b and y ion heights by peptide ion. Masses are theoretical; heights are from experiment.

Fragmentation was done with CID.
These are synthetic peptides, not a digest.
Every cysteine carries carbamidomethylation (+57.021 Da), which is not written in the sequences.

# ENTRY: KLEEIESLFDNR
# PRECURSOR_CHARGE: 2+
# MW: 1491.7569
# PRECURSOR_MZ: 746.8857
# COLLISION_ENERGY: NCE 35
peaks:
242.186 (5) "b2+";
289.162 (76) "y2+";
371.229 (7) "b3+";
376.190 (1) "y6++";
404.189 (8) "y3+";
415.219 (1) "b7++";
497.254 (1) "y8++";
500.271 (6) "b4+";
551.257 (34) "y4+";
613.356 (22) "b5+";
659.830 (1) "b11++";
664.341 (18) "y5+";
682.838 (2) "y11++";
751.373 (6) "y6+";
829.430 (9) "b7+";
880.416 (84) "y7+";
942.514 (25) "b8+";
993.500 (49) "y8+";
1089.583 (13) "b9+";
1122.543 (43) "y9+";
1204.610 (100) "b10+";
1251.585 (68) "y10+";
1318.652 (4) "b11+";
1364.669 (42) "y11+"

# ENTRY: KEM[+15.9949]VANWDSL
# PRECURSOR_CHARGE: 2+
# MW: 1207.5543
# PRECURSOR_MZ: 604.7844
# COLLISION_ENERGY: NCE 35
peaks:
219.134 (18) "y2+";
258.145 (1) "b2+";
288.147 (1) "b5++";
334.161 (8) "y3+";
345.168 (1) "b6++";
405.180 (9) "b3+";
438.208 (5) "b7++";
495.721 (10) "b8++";
504.249 (33) "b4+";
520.240 (25) "y4+";
539.237 (100) "b9++";
575.286 (47) "b5+";
634.283 (27) "y5+";
689.329 (35) "b6+";
705.320 (17) "y6+";
804.389 (7) "y7+";
875.408 (32) "b7+";
951.424 (2) "y8+";
990.435 (40) "b8+";
1077.467 (15) "b9+";
1080.467 (1) "y9+"

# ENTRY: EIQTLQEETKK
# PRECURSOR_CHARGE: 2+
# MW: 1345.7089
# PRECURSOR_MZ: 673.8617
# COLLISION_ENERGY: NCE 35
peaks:
243.134 (5) "b2+";
275.208 (5) "y2+";
317.674 (1) "y5++";
371.193 (9) "b3+";
376.255 (16) "y3+";
381.703 (1) "y6++";
438.245 (3) "y7++";
472.240 (10) "b4+";
488.769 (11) "y8++";
505.298 (20) "y4+";
552.798 (84) "y9++";
585.324 (7) "b5+";
600.809 (5) "b10++";
609.340 (36) "y10++";
634.341 (43) "y5+";
713.383 (4) "b6+";
762.399 (90) "y6+";
842.425 (5) "b7+";
875.483 (58) "y7+";
971.468 (6) "b8+";
976.531 (100) "y8+";
1072.516 (5) "b9+";
1104.589 (40) "y9+";
1200.611 (9) "b10+";
1217.674 (1) "y10+"

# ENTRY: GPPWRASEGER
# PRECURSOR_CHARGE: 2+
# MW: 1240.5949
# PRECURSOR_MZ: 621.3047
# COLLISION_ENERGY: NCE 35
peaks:
175.119 (7) "y1+";
252.134 (4) "b3+";
297.661 (1) "b5++";
304.162 (2) "y2+";
361.183 (76) "y3+";
402.702 (2) "y7++";
438.214 (4) "b4+";
441.217 (2) "b8++";
469.728 (5) "b9++";
490.226 (6) "y4+";
495.741 (10) "y8++";
534.249 (7) "b10++";
544.268 (23) "y9++";
577.258 (24) "y5+";
592.794 (29) "y10++";
594.315 (31) "b5+";
648.295 (45) "y6+";
665.352 (7) "b6+";
752.384 (7) "b7+";
804.396 (2) "y7+";
881.426 (100) "b8+";
938.448 (7) "b9+";
990.475 (10) "y8+";
1067.490 (83) "b10+";
1087.528 (4) "y9+"

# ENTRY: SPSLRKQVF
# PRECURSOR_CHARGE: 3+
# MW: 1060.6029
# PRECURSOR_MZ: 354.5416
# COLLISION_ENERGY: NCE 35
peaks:
166.086 (22) "y1+";
185.092 (20) "b2+";
261.158 (1) "y4++";
265.155 (3) "y2+";
271.158 (1) "b5++";
272.124 (10) "b3+";
335.206 (2) "b6++";
339.208 (25) "y5++";
385.208 (6) "b4+";
393.213 (2) "y3+";
395.750 (13) "y6++";
399.235 (7) "b7++";
439.266 (100) "y7++";
448.769 (47) "b8++";
487.793 (94) "y8++";
521.308 (1) "y4+";
669.404 (1) "b6+";
790.493 (1) "y6+"

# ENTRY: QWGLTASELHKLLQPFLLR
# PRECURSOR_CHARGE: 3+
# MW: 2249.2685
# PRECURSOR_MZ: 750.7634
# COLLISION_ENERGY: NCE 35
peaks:
274.681 (1) "y4++";
288.203 (2) "y2+";
315.145 (3) "b2+";
323.208 (1) "y5++";
372.167 (1) "b3+";
401.287 (1) "y3+";
443.779 (1) "y7++";
485.251 (2) "b4+";
500.321 (1) "y8++";
548.355 (3) "y4+";
562.280 (1) "b10++";
586.298 (1) "b5+";
626.328 (2) "b11++";
632.898 (14) "y10++";
645.408 (61) "y5+";
657.336 (1) "b6+";
682.870 (6) "b12++";
739.412 (70) "b13++";
744.367 (1) "b7+";
753.961 (1) "y12++";
773.467 (40) "y6+";
797.477 (16) "y13++";
803.441 (12) "b14++";
832.996 (18) "y14++";
851.967 (1) "b15++";
873.410 (1) "b8+";
886.551 (34) "y7+";
925.502 (1) "b16++";
940.062 (9) "y16++";
968.573 (100) "y17++";
982.044 (1) "b17++";
986.494 (1) "b9+";
999.635 (30) "y8+";
1038.586 (2) "b18++";
1061.612 (3) "y18++";
1123.553 (1) "b10+";
1127.730 (7) "y9+";
1251.648 (1) "b11+";
1264.789 (1) "y10+";
1364.732 (1) "b12+";
1377.873 (1) "y11+";
1477.816 (1) "b13+";
1593.948 (1) "y13+";
1605.875 (1) "b14+";
1702.927 (1) "b15+";
1766.032 (1) "y15+"

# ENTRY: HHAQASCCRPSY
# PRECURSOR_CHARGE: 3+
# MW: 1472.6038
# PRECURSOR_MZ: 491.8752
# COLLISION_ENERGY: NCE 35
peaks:
182.081 (23) "y1+";
237.614 (31) "b4++";
269.113 (5) "y2+";
273.133 (46) "b5++";
275.125 (14) "b2+";
316.649 (49) "b6++";
341.652 (20) "y5++";
346.162 (4) "b3+";
366.166 (33) "y3+";
396.664 (34) "b7++";
421.668 (49) "y6++";
465.184 (38) "y7++";
474.221 (55) "b4+";
476.679 (32) "b8++";
500.702 (5) "y8++";
522.267 (27) "y4+";
545.258 (39) "b5+";
554.730 (80) "b9++";
564.732 (3) "y9++";
600.250 (9) "y10++";
603.256 (8) "b10++";
632.290 (17) "b6+";
646.772 (100) "b11++";
668.780 (2) "y11++";
682.298 (85) "y5+";
792.321 (6) "b7+";
842.328 (57) "y6+";
929.360 (17) "y7+";
952.351 (1) "b8+";
1000.398 (5) "y8+";
1199.493 (1) "y10+"

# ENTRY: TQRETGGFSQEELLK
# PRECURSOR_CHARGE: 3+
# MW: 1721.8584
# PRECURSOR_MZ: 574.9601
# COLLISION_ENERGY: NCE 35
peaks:
187.144 (4) "y3++";
230.114 (7) "b2+";
258.132 (4) "b4++";
260.197 (13) "y2+";
308.656 (6) "b5++";
316.187 (5) "y5++";
337.167 (5) "b6++";
373.281 (17) "y3+";
380.216 (11) "y6++";
386.215 (9) "b3+";
423.732 (64) "y7++";
439.212 (65) "b8++";
482.728 (48) "b9++";
497.266 (58) "y8++";
502.324 (40) "y4+";
515.257 (21) "b4+";
525.777 (23) "y9++";
546.757 (41) "b10++";
554.288 (41) "y10++";
604.812 (7) "y11++";
611.278 (24) "b11++";
616.305 (16) "b5+";
631.366 (84) "y5+";
669.333 (11) "y12++";
673.326 (24) "b6+";
675.800 (16) "b12++";
730.348 (46) "b7+";
732.342 (58) "b13++";
747.383 (56) "y13++";
759.425 (75) "y6+";
788.884 (53) "b14++";
811.413 (11) "y14++";
846.457 (100) "y7+";
877.416 (69) "b8+";
964.448 (9) "b9+";
993.525 (6) "y8+";
1050.547 (4) "y9+";
1092.507 (2) "b10+";
1107.568 (3) "y10+";
1208.616 (1) "y11+"